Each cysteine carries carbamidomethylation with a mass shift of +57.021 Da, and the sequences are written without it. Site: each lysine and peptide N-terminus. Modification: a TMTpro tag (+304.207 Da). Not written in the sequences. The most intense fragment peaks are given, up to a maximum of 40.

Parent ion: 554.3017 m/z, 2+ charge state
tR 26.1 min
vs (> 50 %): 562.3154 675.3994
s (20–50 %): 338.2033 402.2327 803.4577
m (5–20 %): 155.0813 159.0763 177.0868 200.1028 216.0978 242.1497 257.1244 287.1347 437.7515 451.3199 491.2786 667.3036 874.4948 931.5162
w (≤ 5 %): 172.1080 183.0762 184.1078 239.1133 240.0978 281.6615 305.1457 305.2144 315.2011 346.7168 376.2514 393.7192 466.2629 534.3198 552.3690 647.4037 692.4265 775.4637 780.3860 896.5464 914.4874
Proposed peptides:
1. ADALQAGAS - 99%
Elemental formula: C40[13C]7H79N11[15N]2O17; Error: -0.4 ppm; Explained intensity: 72%; Bond coverage: 7 of 8; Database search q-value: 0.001; Neutral mass: 1106.589 Da; Order not shown by the fragments: A8-S9
Matched peaks:
b_3	562.3154
b_4	675.3994
b_5	803.4577
b_2	491.2786
internal-QA	200.1028
y_3-H2O	216.0978
b_6	874.4948
b_7	931.5162
y_2-H2O	159.0763
y_2	177.0868
internal-LQ	242.1497
internal-QAG	257.1244
y_4-H2O	287.1347
a_4	647.4037
a_5	775.4637
y_4	305.1457
b_1	376.2514
internal-QA-CO	172.1080
b_7-NH3	914.4874
a_3	534.3198
cleaved tag	305.2144

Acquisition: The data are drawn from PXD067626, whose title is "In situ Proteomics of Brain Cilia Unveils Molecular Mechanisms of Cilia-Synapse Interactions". The sample analysed here came from Mus musculus. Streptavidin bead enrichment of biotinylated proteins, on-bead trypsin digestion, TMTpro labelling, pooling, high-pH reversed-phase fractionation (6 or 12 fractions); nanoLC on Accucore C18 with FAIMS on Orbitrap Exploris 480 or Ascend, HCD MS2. The sample: extract: streptavidin-enriched biotinylated proteins; fraction: fraction 3. Proteins were cut into peptides with trypsin. Fragmentation was done with HCD.